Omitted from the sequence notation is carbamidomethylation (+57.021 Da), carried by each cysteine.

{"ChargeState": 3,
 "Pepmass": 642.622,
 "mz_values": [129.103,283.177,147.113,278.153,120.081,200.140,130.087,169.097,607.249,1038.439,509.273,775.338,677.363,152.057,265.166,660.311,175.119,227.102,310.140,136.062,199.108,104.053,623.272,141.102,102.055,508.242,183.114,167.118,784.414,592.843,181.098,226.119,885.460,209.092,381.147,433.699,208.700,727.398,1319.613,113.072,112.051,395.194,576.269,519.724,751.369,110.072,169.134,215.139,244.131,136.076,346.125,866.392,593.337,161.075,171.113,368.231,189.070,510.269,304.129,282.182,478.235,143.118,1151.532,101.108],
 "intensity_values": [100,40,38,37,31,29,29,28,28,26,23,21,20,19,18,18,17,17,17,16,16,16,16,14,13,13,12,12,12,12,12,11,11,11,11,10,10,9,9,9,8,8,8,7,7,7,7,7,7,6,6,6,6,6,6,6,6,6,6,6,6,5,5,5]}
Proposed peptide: KAT[Phospho]PEPAIGDDKDTEMK
Assignment confidence: confident
Also possible: none in contention
Elemental formula: C77H129N20O33PS; Explained intensity: 69%; Bonds covered: 10 of 16; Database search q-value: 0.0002; Taxon: Neurospora crassa; Order not shown by the fragments: K1-A2, T3-E5, P6-A7, G9-D10, T14-E15
Ions assigned:
a1	101.11
imm. E	102.06
imm. M	104.05
y1-H2O	129.10
y1-NH3	130.09
int(PA-CO)	141.10
int(IG-CO)	143.12
y1	147.11
int(PA)	169.10
int(IG)	171.11
b2-NH3	183.11
int(PE-CO)	199.11
b2	200.14
int(PE-H2O)	209.09
int(PE)	227.10
int(DK)	244.13
y2	278.15
int(PAI)	282.18
b3-H3PO4	283.18
b5^2+	304.13
int(DTE)	346.13
int(PEPA)	395.19
y7^2+	433.70
y4	508.24
b5-H3PO4	509.27
y9^2+	519.72
y10^2+	576.27
b5	607.25
y5	623.27
y12^2+	660.31
b7-H3PO4	677.36
y6	751.37
b7	775.34
y7	866.39
y9	1038.44
y10	1151.53
y12	1319.61

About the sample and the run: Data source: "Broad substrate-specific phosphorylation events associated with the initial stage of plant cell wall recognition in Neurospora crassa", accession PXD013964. Material from Neurospora crassa was analysed. Conditions of this sample: strain: FGSC 2489; genotype: wild type; medium: Vogel's salts, pre-grown on 2% sucrose; treatment: D-glucose; dose: 2 mM; time: 2 minute; extract: IMAC phosphopeptide enrichment. Protease: trypsin. Data were collected on Q Exactive.